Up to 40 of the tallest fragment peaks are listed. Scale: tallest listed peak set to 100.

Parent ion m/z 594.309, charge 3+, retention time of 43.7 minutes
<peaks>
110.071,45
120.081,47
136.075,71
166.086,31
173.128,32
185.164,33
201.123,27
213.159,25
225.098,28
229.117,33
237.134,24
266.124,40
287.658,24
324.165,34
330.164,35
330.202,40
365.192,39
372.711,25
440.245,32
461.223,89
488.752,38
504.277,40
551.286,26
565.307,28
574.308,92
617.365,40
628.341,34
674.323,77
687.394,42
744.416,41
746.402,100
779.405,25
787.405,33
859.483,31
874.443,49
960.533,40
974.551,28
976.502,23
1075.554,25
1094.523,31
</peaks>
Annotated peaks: 574.308 [b5], 461.223 [b4], 674.323 [y7], 136.075 [Imm-Y], 874.443 [y9], 120.081 [Imm-F], 110.071 [Imm-H], 687.394 [b6], 744.416 [b7], 266.124 [int(GAH)], 365.192 [int(GAHV)], 488.752 [b9-H2O++], 324.165 [b3], 787.405 [y8], 173.128 [int(SL-CO)], 1094.523 [y11], 166.086 [y1], 225.098 [b2], 201.123 [int(SL)], 372.711 [b7++], 287.658 [b5++], 237.134 [int(HV)], 976.502 [b9-H2O]
Top candidate: SHVHLIGYSLGAHVSGF (99%)
PTMs: none
Elemental formula: C82H121N23O22
Protein match: Hepatic triacylglycerol lipase (LIPC, P11150)
Protein's organism: Homo sapiens
Precursor neutral mass: 1779.905 Da

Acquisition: organism=Homo sapiens. Fragmentation type: HCD.